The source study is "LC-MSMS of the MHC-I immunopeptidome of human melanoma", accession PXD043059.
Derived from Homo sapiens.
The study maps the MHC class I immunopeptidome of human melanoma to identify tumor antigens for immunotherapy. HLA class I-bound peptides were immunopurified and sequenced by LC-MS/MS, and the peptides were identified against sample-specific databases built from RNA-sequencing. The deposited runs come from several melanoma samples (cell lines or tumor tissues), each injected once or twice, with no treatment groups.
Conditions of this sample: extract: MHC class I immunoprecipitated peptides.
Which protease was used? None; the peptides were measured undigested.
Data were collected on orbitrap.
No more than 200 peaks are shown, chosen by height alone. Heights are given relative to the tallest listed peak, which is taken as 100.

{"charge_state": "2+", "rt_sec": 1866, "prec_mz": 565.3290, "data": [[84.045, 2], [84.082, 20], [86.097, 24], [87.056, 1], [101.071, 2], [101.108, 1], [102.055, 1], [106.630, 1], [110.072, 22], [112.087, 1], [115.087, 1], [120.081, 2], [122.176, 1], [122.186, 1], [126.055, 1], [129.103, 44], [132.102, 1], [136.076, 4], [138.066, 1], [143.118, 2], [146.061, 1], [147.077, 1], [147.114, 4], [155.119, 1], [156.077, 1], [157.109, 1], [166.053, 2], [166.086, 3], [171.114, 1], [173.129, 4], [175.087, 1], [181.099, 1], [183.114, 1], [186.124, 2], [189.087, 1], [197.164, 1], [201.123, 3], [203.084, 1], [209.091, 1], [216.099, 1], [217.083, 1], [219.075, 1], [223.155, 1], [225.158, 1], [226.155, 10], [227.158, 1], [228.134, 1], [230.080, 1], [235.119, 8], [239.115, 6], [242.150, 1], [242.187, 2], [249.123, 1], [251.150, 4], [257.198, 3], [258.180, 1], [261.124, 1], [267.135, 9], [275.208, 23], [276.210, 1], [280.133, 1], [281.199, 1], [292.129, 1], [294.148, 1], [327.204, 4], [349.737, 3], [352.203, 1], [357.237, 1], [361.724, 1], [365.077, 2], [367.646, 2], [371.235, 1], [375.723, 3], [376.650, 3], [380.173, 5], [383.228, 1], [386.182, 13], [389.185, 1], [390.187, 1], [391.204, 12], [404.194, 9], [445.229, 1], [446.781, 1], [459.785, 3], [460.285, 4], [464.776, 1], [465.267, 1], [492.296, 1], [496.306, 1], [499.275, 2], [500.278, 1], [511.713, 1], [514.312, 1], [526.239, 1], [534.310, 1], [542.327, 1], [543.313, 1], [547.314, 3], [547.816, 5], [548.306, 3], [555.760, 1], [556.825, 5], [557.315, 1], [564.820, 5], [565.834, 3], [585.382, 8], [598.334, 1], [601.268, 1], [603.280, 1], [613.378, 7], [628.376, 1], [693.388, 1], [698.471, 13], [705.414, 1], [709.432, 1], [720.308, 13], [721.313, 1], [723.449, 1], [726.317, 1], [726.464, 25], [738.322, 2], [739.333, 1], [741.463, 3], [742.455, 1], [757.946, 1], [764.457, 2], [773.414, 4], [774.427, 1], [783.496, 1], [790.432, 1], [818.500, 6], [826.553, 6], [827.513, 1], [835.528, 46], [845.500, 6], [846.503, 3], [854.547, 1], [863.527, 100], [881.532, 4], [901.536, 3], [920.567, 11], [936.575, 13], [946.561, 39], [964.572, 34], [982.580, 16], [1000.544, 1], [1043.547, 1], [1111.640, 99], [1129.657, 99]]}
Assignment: RTKQVLHTF, probability 99%
Formula: C51H84N16O13
Precursor error: +2.7 ppm
Matched intensity: 54%
Cleavages seen: 5 of 8
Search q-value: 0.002
Measured neutral mass: 1128.643 Da
Order not shown by the fragments: R1-Q4
Fragment ions: 863.53 is b7, 1129.66 is parent, 835.53 is a7, 946.56 is b8-H2O, 964.57 is b8, 726.46 is b6, 86.10 is immonium L/I, 110.07 is immonium H, 84.08 is immonium K-NH3, 936.58 is a8, 698.47 is a6, 386.18 is y3-H2O, 404.19 is y3, 267.14 is y2, 585.38 is a5, 613.38 is b5, 166.09 is y1, 120.08 is immonium F, 101.07 is immonium Q, 84.05 is immonium Q-NH3, 514.31 is b4, 249.12 is y2-H2O, 709.43 is b6-NH3, 112.09 is immonium R-NH3, 101.11 is immonium K, 598.33 is y5-H2O, 496.31 is b4-H2O